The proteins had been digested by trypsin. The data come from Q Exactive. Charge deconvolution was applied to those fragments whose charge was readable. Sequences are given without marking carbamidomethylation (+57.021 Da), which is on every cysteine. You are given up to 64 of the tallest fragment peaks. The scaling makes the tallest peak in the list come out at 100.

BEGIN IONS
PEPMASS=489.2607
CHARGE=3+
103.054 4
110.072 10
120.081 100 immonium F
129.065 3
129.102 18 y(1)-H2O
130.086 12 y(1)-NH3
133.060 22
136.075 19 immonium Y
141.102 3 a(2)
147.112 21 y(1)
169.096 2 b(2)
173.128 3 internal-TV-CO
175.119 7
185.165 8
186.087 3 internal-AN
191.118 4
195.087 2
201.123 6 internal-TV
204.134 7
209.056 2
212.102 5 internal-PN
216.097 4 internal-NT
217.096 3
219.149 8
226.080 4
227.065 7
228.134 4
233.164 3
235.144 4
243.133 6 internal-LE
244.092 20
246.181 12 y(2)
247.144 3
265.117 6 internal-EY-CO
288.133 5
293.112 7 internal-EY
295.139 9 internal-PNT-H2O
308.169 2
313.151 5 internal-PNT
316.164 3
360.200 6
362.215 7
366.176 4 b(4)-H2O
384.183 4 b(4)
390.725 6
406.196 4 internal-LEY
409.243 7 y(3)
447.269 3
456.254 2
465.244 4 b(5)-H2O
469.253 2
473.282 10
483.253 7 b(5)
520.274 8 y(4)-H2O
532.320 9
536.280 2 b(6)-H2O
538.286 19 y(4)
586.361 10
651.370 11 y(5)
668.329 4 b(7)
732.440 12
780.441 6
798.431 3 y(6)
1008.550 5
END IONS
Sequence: APNTVANFLEYVK [confident]
Modifications: none
Calculated mass: 1464.7613 Da
Share of listed intensity explained: 60%
Backbone bonds with an ion: 9 of 12
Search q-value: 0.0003
Neutral mass: 1464.760 Da